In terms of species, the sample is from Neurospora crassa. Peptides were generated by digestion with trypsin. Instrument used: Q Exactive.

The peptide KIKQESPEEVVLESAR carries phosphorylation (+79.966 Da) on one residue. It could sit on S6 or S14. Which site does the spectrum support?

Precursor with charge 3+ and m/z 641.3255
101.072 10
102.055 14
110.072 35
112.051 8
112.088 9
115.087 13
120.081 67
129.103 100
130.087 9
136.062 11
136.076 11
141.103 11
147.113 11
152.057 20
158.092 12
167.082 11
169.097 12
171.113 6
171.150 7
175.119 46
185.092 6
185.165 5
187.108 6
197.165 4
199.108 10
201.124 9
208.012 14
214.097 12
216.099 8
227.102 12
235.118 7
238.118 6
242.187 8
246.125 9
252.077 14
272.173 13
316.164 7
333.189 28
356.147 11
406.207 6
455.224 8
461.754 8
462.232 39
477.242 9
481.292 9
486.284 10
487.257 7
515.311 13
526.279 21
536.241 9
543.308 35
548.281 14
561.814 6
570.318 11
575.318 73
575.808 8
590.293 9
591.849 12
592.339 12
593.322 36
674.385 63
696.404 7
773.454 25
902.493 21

Ion(s) y4+ at 462.232, y5+ at 575.318 and y6+ at 674.385: match for S6, no match for S14. Result: site S6, KIKQES(ph)PEEVVLESAR.

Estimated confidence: 99%
Annotation: y5+ 575.318; y6+ 674.385; y1+ 175.119; y4+ 462.232; y3+ 333.189; y7+ 773.454; y8+ 902.493; b9-H3PO4++ 526.279; imm E 102.055; y1-NH3+ 158.092; int(PEE) 356.147; imm Q 101.072; imm R-NH3 112.088; b10-H3PO4++ 575.808; b2+ 242.187; b8-H3PO4++ 461.754; b6-H3PO4+ 696.404; y3-NH3+ 316.164